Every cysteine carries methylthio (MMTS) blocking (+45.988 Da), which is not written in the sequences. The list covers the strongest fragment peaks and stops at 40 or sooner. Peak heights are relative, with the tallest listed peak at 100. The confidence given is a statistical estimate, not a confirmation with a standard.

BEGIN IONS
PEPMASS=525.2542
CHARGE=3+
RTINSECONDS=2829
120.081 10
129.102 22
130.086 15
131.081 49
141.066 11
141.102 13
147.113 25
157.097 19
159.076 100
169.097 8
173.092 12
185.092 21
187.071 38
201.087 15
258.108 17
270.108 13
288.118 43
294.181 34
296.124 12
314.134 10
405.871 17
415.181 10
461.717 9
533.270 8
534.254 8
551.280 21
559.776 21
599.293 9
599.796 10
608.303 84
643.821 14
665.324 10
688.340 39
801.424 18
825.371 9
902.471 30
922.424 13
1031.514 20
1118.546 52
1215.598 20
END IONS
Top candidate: TGEAPSETLHQEFK (confident, 99%)
Mods: none | Elemental formula: C68H104N18O25 | Theoretical neutral mass: 1572.7420 Da | Precursor error: -0.8 ppm | Matched intensity: 95% | Cleavages seen: 11 of 13 | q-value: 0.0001 | Precursor neutral mass: 1572.741 Da | Order not shown by the fragments: T1-G2, Q11-E12
Fragment assignments:
120.081	F immonium
129.102	y1-H2O
130.086	y1-NH3
131.081	a2
141.066	b2-H2O
141.102	internal AP-CO
147.113	y1
157.097	internal PS-CO
159.076	b2
169.097	internal AP
173.092	internal EA-CO
185.092	internal PS
187.071	internal GE
201.087	internal EA
258.108	internal QE
270.108	b3-H2O
288.118	b3
294.181	y2
296.124	internal PSE-H2O
314.134	internal PSE
415.181	internal PSET
533.270	y4-H2O
534.254	y4-NH3
551.280	y4
559.776	y9^2+
599.293	y10-H2O^2+
599.796	y10-H2O^2+ isotope
608.303	y10^2+
643.821	y11^2+
665.324	internal PSETLH
688.340	y5
801.424	y6
902.471	y7
1031.514	y8
1118.546	y9
1215.598	y10

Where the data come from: The sample derives from Marchantia polymorpha. Proteolysis was carried out with trypsin. The instrument was Orbitrap Exploris 480, and the fragmentation method was HCD.